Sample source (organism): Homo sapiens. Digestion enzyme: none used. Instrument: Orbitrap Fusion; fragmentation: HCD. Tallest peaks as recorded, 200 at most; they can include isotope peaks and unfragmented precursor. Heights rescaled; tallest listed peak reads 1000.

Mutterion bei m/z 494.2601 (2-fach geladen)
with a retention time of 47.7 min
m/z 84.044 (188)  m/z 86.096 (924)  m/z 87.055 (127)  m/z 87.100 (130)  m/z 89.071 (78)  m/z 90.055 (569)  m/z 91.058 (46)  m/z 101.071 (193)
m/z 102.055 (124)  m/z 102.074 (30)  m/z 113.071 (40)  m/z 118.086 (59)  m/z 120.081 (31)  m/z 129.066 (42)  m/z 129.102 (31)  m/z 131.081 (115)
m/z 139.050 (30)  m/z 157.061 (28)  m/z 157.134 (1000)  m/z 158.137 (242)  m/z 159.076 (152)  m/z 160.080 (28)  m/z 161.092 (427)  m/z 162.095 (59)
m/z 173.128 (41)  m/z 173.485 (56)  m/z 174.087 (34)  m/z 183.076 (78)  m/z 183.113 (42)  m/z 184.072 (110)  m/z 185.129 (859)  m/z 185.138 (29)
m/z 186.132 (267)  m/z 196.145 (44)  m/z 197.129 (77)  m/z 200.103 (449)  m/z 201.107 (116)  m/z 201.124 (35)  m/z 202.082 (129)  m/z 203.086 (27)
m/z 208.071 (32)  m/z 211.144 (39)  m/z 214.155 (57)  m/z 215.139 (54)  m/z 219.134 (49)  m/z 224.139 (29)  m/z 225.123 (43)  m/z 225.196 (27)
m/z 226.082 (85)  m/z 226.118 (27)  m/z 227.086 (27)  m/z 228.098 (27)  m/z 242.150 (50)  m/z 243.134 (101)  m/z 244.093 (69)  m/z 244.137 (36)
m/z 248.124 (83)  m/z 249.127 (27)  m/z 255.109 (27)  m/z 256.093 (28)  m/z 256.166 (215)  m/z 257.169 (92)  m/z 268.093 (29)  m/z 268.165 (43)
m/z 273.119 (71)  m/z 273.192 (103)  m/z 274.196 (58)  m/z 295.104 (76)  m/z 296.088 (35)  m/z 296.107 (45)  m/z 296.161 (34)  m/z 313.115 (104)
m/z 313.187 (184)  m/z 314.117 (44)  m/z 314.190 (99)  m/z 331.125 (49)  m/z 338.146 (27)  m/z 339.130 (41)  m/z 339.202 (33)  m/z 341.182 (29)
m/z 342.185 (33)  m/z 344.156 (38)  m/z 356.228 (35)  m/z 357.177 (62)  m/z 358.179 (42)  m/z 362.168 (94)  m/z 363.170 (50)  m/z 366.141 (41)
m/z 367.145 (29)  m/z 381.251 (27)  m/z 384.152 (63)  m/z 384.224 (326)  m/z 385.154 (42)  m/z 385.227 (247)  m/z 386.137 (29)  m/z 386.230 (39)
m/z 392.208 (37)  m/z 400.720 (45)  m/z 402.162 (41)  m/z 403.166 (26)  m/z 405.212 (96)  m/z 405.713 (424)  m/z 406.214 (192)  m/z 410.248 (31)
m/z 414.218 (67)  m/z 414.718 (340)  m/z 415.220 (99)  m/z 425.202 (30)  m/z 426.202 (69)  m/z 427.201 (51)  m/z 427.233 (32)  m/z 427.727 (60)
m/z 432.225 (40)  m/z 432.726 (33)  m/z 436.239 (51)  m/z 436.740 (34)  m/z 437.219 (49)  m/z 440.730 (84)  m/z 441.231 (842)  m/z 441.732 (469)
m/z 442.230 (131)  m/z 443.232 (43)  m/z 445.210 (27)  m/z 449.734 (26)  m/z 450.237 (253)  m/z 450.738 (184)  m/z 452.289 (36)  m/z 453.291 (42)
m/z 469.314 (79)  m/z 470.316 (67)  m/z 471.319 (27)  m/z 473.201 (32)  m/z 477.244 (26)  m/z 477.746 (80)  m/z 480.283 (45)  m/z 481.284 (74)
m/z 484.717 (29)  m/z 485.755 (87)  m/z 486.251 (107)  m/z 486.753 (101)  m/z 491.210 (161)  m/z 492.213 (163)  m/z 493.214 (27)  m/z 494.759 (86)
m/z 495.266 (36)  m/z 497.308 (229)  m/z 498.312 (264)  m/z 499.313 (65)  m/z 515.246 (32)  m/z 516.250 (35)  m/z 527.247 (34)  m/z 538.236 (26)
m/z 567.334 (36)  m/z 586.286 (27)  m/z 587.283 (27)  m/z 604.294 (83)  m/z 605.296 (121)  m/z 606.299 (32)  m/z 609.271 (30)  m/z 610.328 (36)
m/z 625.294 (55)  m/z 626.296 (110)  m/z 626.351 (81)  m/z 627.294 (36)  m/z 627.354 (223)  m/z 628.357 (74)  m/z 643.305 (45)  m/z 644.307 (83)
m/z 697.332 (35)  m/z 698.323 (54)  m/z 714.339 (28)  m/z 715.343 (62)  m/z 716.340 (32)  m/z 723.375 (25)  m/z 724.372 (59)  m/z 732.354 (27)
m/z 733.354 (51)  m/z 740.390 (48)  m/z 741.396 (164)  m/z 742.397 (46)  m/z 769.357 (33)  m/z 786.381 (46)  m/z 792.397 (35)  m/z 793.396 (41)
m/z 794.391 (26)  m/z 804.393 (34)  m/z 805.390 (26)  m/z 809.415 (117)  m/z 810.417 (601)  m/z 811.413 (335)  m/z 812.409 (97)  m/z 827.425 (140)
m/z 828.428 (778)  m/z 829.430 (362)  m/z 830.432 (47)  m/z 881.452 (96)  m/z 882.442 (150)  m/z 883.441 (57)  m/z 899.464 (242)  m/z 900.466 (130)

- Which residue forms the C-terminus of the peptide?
  Alanine, written A.

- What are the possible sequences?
  ALAQIENSAA
Match confidence: 0.99

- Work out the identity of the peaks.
  157.134 (a2); 86.096 (imm. L/I); 185.129 (b2); 90.055 (y1); 161.092 (y2); 384.224 (b4); 186.132 (b2 13C); 158.137 (a2 13C); 497.308 (b5); 256.166 (b3); 101.071 (imm. Q); 84.044 (imm. E-H2O); 313.187 (internal-LAQ); 491.210 (y5); 827.425 (b8); 442.230 (internal-AQIE); 87.100 (imm. L/I 13C); 87.055 (imm. N); 102.055 (imm. E); 809.415 (b8-H2O); 313.115 (internal-ENS-H2O); 362.168 (y4); 257.169 (b3 13C); 248.124 (y3); 604.294 (y6); 626.351 (b6); 469.314 (a5); 273.119 (internal-NSA); 357.177 (internal-IEN); 162.095 (y2 13C); 363.170 (y4 13C); 331.125 (internal-ENS); 740.390 (b7); 91.058 (y1 13C); 480.283 (b5-NH3); 314.117 (internal-ENS-H2O 13C); 443.232 (internal-AQIE 13C); 402.162 (internal-ENSA); 344.156 (y4-H2O); 356.228 (a4); 473.201 (y5-H2O); 102.074 (imm. Q 13C); 714.339 (y7-H2O); 249.127 (y3 13C); 255.109 (internal-NSA-H2O); 732.354 (y7); 586.286 (y6-H2O)

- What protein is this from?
  Guanylate-binding protein 1 (GBP1, P32455), residues 318 to 327; it is shared, with other genes numbering 2.

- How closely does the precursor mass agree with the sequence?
  The theoretical m/z is 494.2589, which gives an error of +2.4 ppm.